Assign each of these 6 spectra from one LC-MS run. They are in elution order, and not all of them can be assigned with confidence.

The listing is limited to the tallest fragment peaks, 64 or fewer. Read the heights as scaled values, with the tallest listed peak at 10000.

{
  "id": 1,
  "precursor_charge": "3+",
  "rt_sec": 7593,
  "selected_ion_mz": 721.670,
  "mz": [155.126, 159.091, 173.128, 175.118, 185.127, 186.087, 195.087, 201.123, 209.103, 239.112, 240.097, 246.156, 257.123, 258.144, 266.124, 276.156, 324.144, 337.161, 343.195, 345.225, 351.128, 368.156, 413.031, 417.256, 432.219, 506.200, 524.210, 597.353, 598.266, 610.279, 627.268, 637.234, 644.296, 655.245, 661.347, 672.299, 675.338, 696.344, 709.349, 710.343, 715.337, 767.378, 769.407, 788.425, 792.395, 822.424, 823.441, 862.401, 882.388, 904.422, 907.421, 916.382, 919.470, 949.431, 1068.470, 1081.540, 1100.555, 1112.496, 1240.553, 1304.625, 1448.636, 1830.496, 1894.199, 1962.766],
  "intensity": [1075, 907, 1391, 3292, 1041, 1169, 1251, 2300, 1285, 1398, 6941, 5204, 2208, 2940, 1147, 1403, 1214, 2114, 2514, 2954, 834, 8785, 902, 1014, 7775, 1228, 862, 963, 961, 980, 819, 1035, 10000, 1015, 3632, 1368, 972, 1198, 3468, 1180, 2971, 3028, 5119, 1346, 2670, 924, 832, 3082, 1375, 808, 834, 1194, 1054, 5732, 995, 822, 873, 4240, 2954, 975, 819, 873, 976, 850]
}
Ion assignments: 644.296 y6; 368.156 b3-NH3; 432.219 y4; 240.097 b2-NH3; 949.431 y9; 246.156 y2; 1112.496 y10; 175.118 y1; 862.401 y8; 767.378 b7-H2O; 715.337 y7; 1240.553 y11; 257.123 b2; 337.161 int AHQ; 239.112 b2-H2O; 209.103 int AH; 696.344 b6-H2O; 266.124 int HQ; 598.266 b5-NH3; 627.268 y6-NH3; 1448.636 y13
Proposed peptide: QQQMVVAHQYSFAPDGEAR isolated at M+1
Probability correct: 75%
Could also be: QQQ(deam)MVVAHQYSFAPDGEAR [10%]; QQQMVVAHQ(deam)YSFAPDGEAR [5%]

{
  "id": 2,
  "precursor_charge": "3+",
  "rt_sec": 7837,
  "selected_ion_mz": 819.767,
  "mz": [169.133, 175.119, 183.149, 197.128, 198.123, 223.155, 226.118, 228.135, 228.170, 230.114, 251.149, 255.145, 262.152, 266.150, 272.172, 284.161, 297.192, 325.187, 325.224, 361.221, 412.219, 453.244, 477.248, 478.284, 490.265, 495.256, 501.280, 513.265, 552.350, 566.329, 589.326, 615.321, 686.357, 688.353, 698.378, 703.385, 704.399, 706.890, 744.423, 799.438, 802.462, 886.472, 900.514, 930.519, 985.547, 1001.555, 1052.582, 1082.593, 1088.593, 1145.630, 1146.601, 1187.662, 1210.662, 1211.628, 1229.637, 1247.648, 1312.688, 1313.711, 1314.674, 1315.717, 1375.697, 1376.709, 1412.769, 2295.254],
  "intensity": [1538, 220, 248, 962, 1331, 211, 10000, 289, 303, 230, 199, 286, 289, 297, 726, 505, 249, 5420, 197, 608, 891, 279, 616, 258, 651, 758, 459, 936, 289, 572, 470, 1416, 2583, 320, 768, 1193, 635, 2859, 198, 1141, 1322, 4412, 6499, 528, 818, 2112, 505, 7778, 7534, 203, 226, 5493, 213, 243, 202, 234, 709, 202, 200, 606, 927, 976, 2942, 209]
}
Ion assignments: 226.118 b2; 1082.593 y10; 325.187 b3; 886.472 y8; 686.357 y6; 169.133 int PV-CO; 615.321 y5; 198.123 a2; 802.462 b7; 703.385 b6; 799.438 y7; 1376.709 b12 M+1; 197.128 int PV; 1375.697 b12; 412.219 int QPVS; 985.547 y9; 272.172 y2; 566.329 b5; 930.519 b8; 284.161 int PVS; 501.280 y4; 688.353 b12++; 266.150 int PVS-H2O; 228.135 int QV; 255.145 y2-NH3; 453.244 b4; 297.192 a3; 1247.648 b11; 230.114 int TQ; 1146.601 b10; 175.119 y1; 1210.662 y11; 223.155 int LH-CO; 1229.637 b11-H2O; 251.149 int LH
Proposed peptide: PQVQLHVQSQ(deam)TQPVSLANTQPR
Probability correct: 80%
Could also be: PQVQLHVQSQTQ(deam)PVSLANTQPR [15%]
The peaks do not settle the modification site.

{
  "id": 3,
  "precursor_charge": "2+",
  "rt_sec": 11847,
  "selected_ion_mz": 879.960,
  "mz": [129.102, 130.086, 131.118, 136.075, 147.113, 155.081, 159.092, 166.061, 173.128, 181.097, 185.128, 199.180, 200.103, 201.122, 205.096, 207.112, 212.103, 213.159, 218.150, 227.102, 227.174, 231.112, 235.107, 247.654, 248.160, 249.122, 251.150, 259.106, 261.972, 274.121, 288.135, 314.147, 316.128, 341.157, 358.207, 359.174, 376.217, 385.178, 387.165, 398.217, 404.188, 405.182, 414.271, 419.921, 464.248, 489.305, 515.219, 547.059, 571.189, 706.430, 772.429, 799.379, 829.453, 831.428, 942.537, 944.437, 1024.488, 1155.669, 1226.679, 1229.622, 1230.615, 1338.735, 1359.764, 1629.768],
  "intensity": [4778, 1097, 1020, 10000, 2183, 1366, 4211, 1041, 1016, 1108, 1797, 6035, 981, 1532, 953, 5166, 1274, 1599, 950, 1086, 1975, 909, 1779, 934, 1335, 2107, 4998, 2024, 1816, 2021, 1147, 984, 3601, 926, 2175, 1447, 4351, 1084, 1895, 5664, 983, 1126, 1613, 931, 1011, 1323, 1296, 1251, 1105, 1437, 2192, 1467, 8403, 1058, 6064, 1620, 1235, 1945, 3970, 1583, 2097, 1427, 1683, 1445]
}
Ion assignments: 829.453 y7; 942.537 y8; 129.102 y1-H2O; 376.217 y3; 159.092 imm. W; 1226.679 y11; 316.128 b3-H2O; 772.429 y6; 147.113 y1; 358.207 y3-H2O; 249.122 a2; 259.106 b2-H2O; 1155.669 y10; 387.165 b4-H2O; 799.379 b8-H2O; 248.160 y2; 489.305 y4; 515.219 b5-H2O; 405.182 b4; 130.086 y1-NH3; 314.147 int QAN; 404.188 int FGAQ; 341.157 int GPW
Proposed peptide: Q(deam)FGAQANVIGPWIQTK
Probability correct: 95%

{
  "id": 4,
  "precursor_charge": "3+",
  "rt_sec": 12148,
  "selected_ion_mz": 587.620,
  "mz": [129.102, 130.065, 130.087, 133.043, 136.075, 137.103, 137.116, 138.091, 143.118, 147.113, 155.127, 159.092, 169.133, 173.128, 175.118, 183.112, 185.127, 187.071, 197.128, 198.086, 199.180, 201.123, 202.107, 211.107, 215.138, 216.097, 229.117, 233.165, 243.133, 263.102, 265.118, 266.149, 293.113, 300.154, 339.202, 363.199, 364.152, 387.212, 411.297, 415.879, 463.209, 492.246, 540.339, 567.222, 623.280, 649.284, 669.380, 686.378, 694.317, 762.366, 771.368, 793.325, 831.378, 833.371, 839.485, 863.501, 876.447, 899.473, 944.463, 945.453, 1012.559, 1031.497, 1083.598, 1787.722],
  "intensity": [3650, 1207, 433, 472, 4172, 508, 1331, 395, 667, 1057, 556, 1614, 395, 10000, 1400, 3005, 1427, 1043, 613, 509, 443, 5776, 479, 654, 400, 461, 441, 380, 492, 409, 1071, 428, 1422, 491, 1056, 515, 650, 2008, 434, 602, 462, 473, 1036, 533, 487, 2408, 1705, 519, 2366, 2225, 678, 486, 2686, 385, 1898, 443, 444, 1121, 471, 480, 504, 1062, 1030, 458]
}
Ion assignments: 173.128 a2; 201.123 b2; 183.112 b2-H2O; 831.378 y7; 694.317 y6; 175.118 y1; 1031.497 y9; 363.199 y3; 623.280 y5; 492.246 y4; 944.463 y8
Proposed peptide: SLQ(deam)SLEASLHAMESTR
Probability correct: 95%

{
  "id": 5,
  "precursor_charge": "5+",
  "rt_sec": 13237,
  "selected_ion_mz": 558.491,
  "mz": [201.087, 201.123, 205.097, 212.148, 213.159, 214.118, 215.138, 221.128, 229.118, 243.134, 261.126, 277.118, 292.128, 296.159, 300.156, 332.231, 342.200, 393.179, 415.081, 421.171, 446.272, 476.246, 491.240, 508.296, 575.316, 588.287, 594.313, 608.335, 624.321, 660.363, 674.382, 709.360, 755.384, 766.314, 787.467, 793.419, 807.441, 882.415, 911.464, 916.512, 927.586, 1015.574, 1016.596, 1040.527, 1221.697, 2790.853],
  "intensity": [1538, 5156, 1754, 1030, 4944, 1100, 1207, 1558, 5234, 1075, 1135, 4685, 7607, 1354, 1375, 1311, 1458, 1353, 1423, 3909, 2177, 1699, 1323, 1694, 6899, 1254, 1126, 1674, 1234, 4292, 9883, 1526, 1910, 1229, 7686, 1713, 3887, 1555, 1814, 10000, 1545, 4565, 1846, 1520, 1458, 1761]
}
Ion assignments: 916.512 y8; 674.382 y6; 787.467 y7; 292.128 b3; 575.316 y5; 229.118 int EV; 201.123 int SL; 213.159 int IV; 277.118 int FE; 1015.574 y9; 421.171 b4; 807.441 y15++; 446.272 y4; 205.097 int GF; 508.296 y9++; 201.087 int EA; 342.200 int IVE; 393.179 a4; 332.231 y3; 588.287 b11++; 215.138 int EL-CO; 243.134 int EL
Proposed peptide: SGFEPASLKEEVGEEAIVELVENGKK
Probability correct: 90%

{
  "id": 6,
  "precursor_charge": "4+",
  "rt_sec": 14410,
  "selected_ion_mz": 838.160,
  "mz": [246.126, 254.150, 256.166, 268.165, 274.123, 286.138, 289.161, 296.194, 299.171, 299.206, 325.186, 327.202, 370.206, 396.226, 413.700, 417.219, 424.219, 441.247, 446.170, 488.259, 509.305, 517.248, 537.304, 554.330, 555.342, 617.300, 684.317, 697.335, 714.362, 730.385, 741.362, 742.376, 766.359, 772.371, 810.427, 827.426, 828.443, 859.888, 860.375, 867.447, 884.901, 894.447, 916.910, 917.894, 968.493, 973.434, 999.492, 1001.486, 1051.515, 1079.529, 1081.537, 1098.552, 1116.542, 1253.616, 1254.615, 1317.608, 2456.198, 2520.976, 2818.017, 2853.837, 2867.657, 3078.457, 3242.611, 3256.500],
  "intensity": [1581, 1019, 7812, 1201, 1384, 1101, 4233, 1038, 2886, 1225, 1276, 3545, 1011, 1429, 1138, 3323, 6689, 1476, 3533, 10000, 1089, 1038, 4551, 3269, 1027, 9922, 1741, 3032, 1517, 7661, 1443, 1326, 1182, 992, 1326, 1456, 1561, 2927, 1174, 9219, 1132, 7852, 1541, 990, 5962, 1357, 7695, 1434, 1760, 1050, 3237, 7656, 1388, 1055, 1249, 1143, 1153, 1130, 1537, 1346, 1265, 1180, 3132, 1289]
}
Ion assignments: 488.259 y4; 617.300 y5; 867.447 b9; 256.166 int ALA; 730.385 y6; 968.493 y8; 289.161 y2; 327.202 int ALAA; 417.219 y3; 1081.537 y9-H2O; 299.171 int AIN; 810.427 b8; 286.138 int GDL; 1079.529 y30+++
Proposed peptide: (ac)-AALAALC(cam)PGDLIQAINGESTELMTHLEAQNR
Probability correct: 90%

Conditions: Organism: Homo sapiens. Experimental condition: material: eutopic endometrial stromal cells; method: SILAC spike-in standard, Q Exactive LC-MS/MS. Cleavage enzyme: trypsin. Ions fragmented via HCD.